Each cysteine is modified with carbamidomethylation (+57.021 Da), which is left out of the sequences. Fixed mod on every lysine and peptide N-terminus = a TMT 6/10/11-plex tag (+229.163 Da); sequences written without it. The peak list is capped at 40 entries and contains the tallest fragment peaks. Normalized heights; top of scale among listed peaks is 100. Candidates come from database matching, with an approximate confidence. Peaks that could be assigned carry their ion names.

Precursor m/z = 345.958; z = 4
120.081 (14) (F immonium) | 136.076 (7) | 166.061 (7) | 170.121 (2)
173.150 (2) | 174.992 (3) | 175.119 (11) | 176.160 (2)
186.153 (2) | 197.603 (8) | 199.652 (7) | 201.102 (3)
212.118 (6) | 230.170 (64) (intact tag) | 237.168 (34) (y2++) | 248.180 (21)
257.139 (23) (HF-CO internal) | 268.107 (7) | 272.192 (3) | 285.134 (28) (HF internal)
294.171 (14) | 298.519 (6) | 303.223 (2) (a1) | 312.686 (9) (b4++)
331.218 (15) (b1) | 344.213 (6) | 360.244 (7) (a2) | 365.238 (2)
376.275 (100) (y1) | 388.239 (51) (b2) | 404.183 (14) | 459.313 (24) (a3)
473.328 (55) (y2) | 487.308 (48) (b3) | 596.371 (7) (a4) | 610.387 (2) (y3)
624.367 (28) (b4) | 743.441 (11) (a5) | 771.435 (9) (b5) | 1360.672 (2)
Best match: TGVHFHPK
Reliability: firm, 99%
Elemental formula: C59[13C]8H103N15[15N]2O14 | Backbone bonds with an ion: 7 of 7 | Source protein: Nipped-B-like protein (NIPBL, Q6KC79) | Measured neutral mass: 1379.803 Da | Order taken from the database: none

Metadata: The sample was prepared from Homo sapiens. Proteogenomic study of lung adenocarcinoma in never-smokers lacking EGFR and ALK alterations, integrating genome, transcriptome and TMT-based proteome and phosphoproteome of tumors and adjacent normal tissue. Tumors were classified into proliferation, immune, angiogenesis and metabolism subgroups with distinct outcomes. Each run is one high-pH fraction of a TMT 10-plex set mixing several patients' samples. Sample conditions: material: lung tissue; clinical group: never-smoker lung adenocarcinoma without EGFR or ALK alteration; extract: tryptic peptides, high-pH reversed-phase fraction, global proteome; fraction: 14. Digestion protease: trypsin. The instrument was Q Exactive, and the fragmentation method was HCD.